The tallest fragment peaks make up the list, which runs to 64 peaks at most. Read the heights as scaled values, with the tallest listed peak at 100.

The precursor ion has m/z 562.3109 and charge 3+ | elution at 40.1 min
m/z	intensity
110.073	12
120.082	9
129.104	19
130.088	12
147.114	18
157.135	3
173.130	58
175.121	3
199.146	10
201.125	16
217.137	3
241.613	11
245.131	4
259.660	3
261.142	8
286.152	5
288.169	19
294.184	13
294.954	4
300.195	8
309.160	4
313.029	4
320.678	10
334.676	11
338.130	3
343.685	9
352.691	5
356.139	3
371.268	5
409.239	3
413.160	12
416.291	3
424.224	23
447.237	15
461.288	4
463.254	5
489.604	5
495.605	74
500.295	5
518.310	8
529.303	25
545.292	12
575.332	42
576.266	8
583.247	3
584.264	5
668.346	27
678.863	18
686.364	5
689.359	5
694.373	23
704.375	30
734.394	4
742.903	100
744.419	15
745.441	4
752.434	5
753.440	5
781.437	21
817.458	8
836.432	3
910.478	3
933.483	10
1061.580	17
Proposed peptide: TVPPTQPFLEGGGTRK
Estimated confidence: 99%
Other candidates: none
Mods: none
Mass error: +9.8 ppm
Matched intensity: 67%
Bond coverage: 9 of 15
Organism: Homo sapiens
Measured neutral mass: 1683.911 Da
Order not shown by the fragments: T1-V2, P4-Q6, P7-F8, G13-R15
Matched peaks: 147.114 (y(1) +K), 461.288 (y(4) +GTR), 518.310 (y(5) +G), 259.660 (y(5)²⁺), 575.332 (y(6) +G), 288.169 (y(6)²⁺), 704.375 (y(7) +E), 352.691 (y(7)²⁺), 817.458 (y(8) +L), 409.239 (y(8)²⁺), 1061.580 (y(10) +PF), 694.373 (y(13)²⁺ +PTQ), 463.254 (y(13)³⁺), 742.903 (y(14)²⁺ +P), 495.605 (y(14)³⁺), 201.125 (b(2) +TV), 129.104 (y(1)-H2O), 130.088 (y(1)-NH3), 500.295 (y(5)-H2O), 686.364 (y(7)-H2O), 343.685 (y(7)-H2O²⁺), 734.394 (y(14)-NH3²⁺), 173.130 (a(2)), 217.137 (int. PF-CO), 245.131 (int. PF), 294.184 (int. VPP), 424.224 (int. PPTQ), 668.346 (int. PPTQPF), 120.082 (Imm-F)

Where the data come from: Biological source: Homo sapiens. Fragmentation was carried out by HCD.